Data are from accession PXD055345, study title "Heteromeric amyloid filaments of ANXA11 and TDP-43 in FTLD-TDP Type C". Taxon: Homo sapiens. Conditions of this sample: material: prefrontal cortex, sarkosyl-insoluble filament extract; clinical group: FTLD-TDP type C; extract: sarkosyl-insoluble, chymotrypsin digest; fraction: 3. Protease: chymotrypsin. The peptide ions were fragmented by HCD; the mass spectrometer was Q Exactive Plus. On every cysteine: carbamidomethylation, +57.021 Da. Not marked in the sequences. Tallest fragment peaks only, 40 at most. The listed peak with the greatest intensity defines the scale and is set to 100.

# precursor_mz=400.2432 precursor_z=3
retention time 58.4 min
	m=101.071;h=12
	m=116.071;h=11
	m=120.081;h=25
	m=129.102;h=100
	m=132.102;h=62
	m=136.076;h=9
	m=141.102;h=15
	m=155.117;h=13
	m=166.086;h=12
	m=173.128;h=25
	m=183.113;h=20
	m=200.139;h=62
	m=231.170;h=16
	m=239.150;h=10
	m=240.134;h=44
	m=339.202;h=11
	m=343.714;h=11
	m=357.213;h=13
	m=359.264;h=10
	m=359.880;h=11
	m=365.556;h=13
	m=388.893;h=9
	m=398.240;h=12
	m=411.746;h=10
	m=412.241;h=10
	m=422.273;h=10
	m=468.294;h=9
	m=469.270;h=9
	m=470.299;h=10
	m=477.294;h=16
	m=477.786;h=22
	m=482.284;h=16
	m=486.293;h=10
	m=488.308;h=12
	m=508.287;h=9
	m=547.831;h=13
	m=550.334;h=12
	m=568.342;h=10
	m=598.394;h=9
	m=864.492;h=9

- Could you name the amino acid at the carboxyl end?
  That is leucine or isoleucine (L/I).

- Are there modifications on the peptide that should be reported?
  No, there is none to report.

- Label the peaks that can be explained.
  a2+	200.139
y1+	132.102
y8-NH3++	477.786
y8-H2O++	477.294
y2+	231.170
internal VEK	357.213
immonium Q	101.071
y4+	488.308
internal VEK-H2O	339.202
y3+	359.264
y8++	486.293
y4-H2O+	470.299

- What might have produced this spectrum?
  NLQKQVEKVL (99%)